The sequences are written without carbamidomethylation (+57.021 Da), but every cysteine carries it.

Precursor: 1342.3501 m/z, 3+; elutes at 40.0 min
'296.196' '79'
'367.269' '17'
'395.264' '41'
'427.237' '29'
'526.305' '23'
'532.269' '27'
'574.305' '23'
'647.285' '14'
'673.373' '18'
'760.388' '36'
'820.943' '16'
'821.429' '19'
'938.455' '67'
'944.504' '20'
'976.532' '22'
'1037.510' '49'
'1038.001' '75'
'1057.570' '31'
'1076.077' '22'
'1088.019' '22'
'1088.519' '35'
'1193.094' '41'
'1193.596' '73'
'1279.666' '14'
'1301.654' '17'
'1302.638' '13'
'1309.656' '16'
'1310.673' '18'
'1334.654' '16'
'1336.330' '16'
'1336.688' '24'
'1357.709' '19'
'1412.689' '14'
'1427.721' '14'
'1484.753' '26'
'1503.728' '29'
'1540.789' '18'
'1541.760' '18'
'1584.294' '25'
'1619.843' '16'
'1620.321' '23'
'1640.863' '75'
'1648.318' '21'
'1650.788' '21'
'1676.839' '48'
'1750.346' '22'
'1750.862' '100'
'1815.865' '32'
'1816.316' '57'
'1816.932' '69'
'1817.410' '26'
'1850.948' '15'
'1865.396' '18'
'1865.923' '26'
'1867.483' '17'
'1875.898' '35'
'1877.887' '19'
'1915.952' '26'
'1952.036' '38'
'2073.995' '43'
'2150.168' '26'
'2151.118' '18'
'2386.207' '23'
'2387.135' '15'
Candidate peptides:
1. VPVVMFGGAAQGSRPSVPLTPTPQFSDEDLAILDDIER, 0.99
Chemical formula: C178H282N46O58S
Matched intensity: 65%
Bond coverage: 21 of 37
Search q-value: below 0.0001
Protein match: General secretion pathway protein E, N-terminal domain protein (MXAN_4666, Q1D3E1)
Protein's organism: Myxococcus xanthus
Fragment ions: 532.27 (y_4); 760.39 (y_6 +LD); 944.50 (y_8 +AI); 1301.65 (y_11 +EDL); 1503.73 (y_13 +SD); 1650.79 (y_14 +F); 1875.90 (y_16 +PQ); 938.46 (y_16^2); 2074.00 (y_18 +PT); 1037.51 (y_18^2); 1088.02 (y_19^2 +T); 1193.09 (y_21^2 +PL); 1334.65 (y_24^2 +PSV); 1584.29 (y_29^2); 1619.84 (y_30^2 +A); 1648.32 (y_31^2 +G); 1676.84 (y_32^2 +G); 1750.35 (y_33^2 +F); 1815.87 (y_34^2 +M); 1865.40 (y_35^2 +V); 296.20 (b_3 +VPV); 395.26 (b_4 +V); 526.31 (b_5 +M); 673.37 (b_6 +F); 1057.57 (b_11); 1357.71 (b_14 +GSR); 1541.76 (b_16 +PS); 1640.86 (b_17 +V); 820.94 (b_17^2); 1952.04 (b_20 +PLT); 976.53 (b_20^2); 2150.17 (b_22 +PT); 1484.75 (b_29^2); 367.27 (a_4); 1336.33 (p-H2O^3); 1336.69 (p-NH3^3); 427.24 (int. PVVM); 574.31 (int. PVVMF); 1088.52 (y_19^2 iso1); 1193.60 (y_21^2 iso1)

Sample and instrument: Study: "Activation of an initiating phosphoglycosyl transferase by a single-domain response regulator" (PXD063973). Source organism: Myxococcus xanthus DK 1622. The sample: strain: DK1622 background; material: cells. Proteolysis was carried out with trypsin. MS/MS on Orbitrap Exploris 480, fragmentation by HCD.